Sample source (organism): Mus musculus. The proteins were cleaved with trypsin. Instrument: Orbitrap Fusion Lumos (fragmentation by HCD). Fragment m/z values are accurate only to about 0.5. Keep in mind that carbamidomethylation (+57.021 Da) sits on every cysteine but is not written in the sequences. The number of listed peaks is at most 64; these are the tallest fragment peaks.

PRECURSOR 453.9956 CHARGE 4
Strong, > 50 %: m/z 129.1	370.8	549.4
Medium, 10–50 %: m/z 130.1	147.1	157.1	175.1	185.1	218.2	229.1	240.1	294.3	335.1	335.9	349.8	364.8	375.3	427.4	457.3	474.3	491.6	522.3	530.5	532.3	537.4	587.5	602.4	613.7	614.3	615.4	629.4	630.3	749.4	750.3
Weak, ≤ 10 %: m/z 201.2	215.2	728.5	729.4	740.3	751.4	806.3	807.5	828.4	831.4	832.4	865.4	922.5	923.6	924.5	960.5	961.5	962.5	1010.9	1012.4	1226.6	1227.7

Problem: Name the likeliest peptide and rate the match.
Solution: REVFHALEDELQKAK
Certainty: very strong

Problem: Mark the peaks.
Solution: a1 or y1-H2O 129.1, y1 147.1, y2-NH3 201.2, y2 218.2, y5 2+ 294.3, b5 2+ 335.1, b6 2+ 370.8, b7 2+ 427.4, y4-NH3 457.3, y4 474.3, b8 2+ 491.6, b4 532.3, y9 2+ 537.4, b9 2+ 549.4, y5 587.5, b10 2+ 613.7, b6 740.3, y7 831.4, y7 13C 832.4, y8 960.5, b10 1226.6, b10 13C 1227.7

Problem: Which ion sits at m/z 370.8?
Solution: m/z 370.8, ion b6 2+, the first 6 residues (REVFHA), charge 2+.

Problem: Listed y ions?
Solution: y1, y2, y4, y5, y7, y8 and y9.

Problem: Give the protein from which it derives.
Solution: Dystonin (Dst, Q91ZU6), residues 1225 to 1239.

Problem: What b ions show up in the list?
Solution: b4, b5, b6, b7, b8, b9 and b10.